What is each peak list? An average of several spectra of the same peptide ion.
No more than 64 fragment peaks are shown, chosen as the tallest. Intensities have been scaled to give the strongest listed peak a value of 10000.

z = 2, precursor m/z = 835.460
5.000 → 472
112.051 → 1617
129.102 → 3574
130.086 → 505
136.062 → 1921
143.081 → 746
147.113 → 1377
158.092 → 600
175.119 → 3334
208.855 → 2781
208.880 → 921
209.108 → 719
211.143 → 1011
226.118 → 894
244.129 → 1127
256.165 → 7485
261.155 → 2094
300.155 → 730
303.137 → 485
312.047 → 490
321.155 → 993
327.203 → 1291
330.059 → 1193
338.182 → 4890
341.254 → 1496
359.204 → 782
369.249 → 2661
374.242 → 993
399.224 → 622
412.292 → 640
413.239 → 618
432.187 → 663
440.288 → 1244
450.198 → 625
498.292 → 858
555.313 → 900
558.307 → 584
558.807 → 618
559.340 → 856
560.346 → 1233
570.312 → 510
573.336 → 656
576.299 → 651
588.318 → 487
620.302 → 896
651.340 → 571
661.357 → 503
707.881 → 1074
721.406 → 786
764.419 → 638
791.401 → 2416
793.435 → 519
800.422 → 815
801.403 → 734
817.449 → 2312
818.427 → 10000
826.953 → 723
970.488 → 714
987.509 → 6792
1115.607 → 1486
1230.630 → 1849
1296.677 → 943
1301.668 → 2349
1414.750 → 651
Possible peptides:
1. AALLADKPVSQSDLNK: very high, 99%
Modifications: none; Calculated mass: 1668.9046 Da; Cleavages seen: 10 of 15; Protein's organism: Escherichia coli
Explained peaks: b(3)+ (256.17), y(9)+ (987.51), y(1)-H2O+ (129.10), b(4)+ (369.25), y(12)+ (1301.67), y(2)+ (261.16), y(11)+ (1230.63), a(4)+ (341.25), y(10)+ (1115.61), y(1)+ (147.11), b(5)+ (440.29), y(2)-NH3+ (244.13), y(13)++ (707.88), y(3)+ (374.24), b(13)+ (1296.68), b(6)+ (555.31), b(2)+ (143.08), internal-LAD (300.16), precursor-NH3++ (826.95), y(9)-NH3+ (970.49), y(5)+ (576.30), y(13)+ (1414.75), a(5)+ (412.29), y(14)++ (764.42), internal-LLAD (413.24), y(10)++ 13C (558.81), y(10)++ (558.31), y(12)++ (651.34), y(1)-NH3+ (130.09)

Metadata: The analysed material came from Escherichia coli. The spectra were recorded with HCD fragmentation.